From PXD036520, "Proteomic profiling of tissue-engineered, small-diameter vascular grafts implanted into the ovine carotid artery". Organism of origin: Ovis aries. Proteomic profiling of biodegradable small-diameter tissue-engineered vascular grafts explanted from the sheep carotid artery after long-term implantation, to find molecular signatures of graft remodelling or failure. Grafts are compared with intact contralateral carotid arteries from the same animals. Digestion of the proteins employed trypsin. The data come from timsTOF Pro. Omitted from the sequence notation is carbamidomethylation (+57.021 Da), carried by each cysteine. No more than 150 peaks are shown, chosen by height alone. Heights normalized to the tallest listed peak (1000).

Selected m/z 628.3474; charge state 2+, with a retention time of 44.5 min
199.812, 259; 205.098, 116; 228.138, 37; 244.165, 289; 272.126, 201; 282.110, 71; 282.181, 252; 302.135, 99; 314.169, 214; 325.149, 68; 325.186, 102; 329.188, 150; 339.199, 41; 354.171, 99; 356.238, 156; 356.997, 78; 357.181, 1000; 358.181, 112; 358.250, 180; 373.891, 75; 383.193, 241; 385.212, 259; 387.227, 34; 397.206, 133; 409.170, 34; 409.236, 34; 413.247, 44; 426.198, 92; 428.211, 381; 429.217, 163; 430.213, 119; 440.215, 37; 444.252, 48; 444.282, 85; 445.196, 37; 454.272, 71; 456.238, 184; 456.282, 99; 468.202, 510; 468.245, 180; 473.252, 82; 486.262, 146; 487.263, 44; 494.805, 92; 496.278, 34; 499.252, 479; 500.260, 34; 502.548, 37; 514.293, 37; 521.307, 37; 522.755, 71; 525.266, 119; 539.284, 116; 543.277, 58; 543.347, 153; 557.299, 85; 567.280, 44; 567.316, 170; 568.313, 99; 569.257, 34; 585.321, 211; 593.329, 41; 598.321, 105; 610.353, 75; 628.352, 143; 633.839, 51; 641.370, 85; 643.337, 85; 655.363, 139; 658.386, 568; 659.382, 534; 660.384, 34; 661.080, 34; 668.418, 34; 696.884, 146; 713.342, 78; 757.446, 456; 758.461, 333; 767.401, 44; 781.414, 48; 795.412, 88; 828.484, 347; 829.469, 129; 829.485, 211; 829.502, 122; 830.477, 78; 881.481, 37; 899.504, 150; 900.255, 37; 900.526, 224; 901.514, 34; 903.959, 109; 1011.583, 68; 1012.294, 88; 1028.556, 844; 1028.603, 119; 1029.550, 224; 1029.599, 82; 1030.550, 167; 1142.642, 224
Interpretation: (+43.01)-AIEAAVDVSLPK (90%)
Modifications: carbamylation on the N-terminus | Chemical formula: C55H94N14O19 | Monoisotopic mass: 1254.6820 Da | Precursor mass error: -1.4 ppm | Matched intensity: 44% | Protein: PDZ domain-containing protein (JEQ12_008109, A0A835ZS56)
Fragment matches: [(228.14, "b2"), (244.17, "y2"), (272.13, "internal EAA"), (302.14, "internal DVS"), (314.17, "internal IEA"), (329.19, "a3"), (357.18, "b3"), (358.18, "b3 isotope"), (385.21, "internal IEAA"), (428.21, "b4"), (429.22, "b4 isotope"), (444.28, "y4"), (499.25, "b5"), (500.26, "b5 isotope"), (543.35, "y5"), (598.32, "b6"), (628.35, "precursor++"), (658.39, "y6"), (713.34, "b7"), (757.45, "y7"), (828.48, "y8"), (829.49, "y8 isotope"), (899.50, "y9"), (1028.56, "y10")]